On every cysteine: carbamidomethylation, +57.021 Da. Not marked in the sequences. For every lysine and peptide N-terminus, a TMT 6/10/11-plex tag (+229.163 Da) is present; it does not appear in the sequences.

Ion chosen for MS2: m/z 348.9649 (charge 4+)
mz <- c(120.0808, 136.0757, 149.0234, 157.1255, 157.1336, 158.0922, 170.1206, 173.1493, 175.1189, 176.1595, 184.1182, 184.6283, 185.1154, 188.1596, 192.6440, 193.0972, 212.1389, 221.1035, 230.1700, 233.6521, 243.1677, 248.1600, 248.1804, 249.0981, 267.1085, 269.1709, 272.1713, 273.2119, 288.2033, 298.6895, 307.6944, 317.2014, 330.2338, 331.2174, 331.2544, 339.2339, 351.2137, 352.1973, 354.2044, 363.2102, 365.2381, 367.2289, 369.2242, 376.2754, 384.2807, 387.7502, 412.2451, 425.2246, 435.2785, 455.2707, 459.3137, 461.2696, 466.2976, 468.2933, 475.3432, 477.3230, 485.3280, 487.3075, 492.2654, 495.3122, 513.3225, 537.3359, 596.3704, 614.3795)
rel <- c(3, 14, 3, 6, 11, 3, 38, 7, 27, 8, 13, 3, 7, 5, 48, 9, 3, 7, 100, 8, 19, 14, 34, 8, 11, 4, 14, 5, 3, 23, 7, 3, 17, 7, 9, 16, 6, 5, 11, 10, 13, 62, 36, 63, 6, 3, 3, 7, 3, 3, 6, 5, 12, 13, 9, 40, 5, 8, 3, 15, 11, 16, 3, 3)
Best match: HVAIEHTK [0.99]
Modified residues: only the fixed ones
Calculated monoisotopic mass: 1391.8291 Da
Protein: Zinc finger protein 639 (ZNF639, Q9UID6)
Position in protein: 392-399
Organism: Homo sapiens
Residues whose order the peaks leave open: I4-E5
Assigned peaks:
376.2754: y1
477.3230: y2
614.3795: y3
307.6944: y3^2+
367.2289: b1
184.1182: b1^2+
466.2976: b2
233.6521: b2^2+
537.3359: b3
269.1709: b3^2+
459.3137: y2-H2O
596.3704: y3-H2O
298.6895: y3-H2O^2+
363.2102: y4-H2O^2+
455.2707: y6-H2O^2+
339.2339: a1
230.1700: cleaved tag

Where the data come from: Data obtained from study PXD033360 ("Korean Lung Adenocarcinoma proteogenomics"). Material from Homo sapiens was analysed. Experimental condition: material: lung tissue; clinical group: never-smoker lung adenocarcinoma without EGFR or ALK alteration; extract: tryptic peptides, high-pH reversed-phase fraction, global proteome; fraction: 19. The protein sample was treated with trypsin for digestion. Peptides were fragmented with HCD and the spectra were recorded on Q Exactive.